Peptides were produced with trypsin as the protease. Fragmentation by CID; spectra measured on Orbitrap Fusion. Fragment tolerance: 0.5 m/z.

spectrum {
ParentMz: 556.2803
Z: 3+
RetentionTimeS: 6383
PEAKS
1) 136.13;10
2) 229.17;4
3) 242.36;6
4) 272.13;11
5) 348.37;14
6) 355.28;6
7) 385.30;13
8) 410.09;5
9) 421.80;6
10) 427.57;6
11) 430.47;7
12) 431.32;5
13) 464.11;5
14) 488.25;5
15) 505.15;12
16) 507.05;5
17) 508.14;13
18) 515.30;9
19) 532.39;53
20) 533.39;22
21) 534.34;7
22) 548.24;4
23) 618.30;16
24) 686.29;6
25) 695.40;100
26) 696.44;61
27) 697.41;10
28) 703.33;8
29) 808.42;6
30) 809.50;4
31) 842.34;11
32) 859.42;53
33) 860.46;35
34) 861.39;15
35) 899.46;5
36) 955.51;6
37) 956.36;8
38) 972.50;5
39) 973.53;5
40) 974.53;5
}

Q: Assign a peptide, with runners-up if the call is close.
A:
1) IQLC[+57.0215]DNDIYFIPR | high

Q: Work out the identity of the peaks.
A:
272.13,y(2)
385.30,y(3)
532.39,y(4)
695.40,y(5)
348.37,y(5)^2+
808.42,y(6)
355.28,b(3)
515.30,b(4)
859.42,b(7)
430.47,b(7)^2+
972.50,b(8)
842.34,b(7)-NH3
955.51,b(8)-NH3
136.13,immonium Y
533.39,y(4) iso1
860.46,b(7) iso1

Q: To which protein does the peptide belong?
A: Lysine-specific demethylase 9 (RSBN1, Q5VWQ0), residues 668 to 680.

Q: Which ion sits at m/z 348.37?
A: The m/z 348.37 peak is y(5)^2+, meaning the last 5 residues (YFIPR), charge 2+.

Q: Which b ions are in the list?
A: b3, b4, b7 and b8.